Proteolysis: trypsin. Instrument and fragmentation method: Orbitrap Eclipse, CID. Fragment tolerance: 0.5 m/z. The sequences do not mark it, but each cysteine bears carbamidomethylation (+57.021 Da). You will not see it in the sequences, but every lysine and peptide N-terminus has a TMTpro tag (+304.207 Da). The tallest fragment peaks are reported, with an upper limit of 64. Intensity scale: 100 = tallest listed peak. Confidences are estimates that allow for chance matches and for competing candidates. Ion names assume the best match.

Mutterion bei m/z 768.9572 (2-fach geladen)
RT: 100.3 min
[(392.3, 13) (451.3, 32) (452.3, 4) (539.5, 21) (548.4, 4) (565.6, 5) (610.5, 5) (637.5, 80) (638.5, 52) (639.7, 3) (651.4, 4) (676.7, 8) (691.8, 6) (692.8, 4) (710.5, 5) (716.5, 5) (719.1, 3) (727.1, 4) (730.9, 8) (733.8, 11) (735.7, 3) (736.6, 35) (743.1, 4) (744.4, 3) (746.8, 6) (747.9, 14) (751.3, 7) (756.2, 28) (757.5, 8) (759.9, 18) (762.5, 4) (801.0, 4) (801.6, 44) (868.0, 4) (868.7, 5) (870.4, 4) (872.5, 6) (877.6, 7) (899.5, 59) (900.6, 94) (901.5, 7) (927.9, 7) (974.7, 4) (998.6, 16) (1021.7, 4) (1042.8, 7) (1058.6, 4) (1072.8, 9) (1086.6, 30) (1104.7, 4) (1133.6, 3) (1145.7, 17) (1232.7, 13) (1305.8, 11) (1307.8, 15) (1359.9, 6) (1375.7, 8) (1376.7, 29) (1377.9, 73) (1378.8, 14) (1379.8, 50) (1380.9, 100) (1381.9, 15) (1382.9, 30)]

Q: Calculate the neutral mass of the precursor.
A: (m/z − 1.00728) × 2 = 1535.900 Da.

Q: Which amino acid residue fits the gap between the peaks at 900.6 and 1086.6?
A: For a gap of 186.0, the match is tryptophan (W), with residue mass 186.1.

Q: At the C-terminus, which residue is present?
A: Residue: lysine (K).

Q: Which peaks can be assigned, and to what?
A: 451.3 -> y1+ +K, 637.5 -> y2+ +W, 736.6 -> y3+ +V, 899.5 -> y4+ +Y, 998.6 -> y5+ +V, 1145.7 -> y6+ +F, 392.3 -> b1+ +S, 539.5 -> b2+ +F, 801.6 -> b4+ +VY, 900.6 -> b5+ +V, 1086.6 -> b6+ +W, 610.5 -> a3+, 1058.6 -> a6+, 759.9 -> parent-H2O++, 452.3 -> y1+ M+1, 901.5 -> b5+ M+1

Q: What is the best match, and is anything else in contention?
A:
* SFVYVWK [99%]

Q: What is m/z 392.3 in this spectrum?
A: m/z: 392.3 | Ion: b1+ | Description: the first residue (S), charge 1+

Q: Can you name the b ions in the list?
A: b1, b2, b4, b5 and b6.

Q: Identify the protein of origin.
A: Melanocyte protein PMEL (Pmel, Q60696), residues 147 to 153.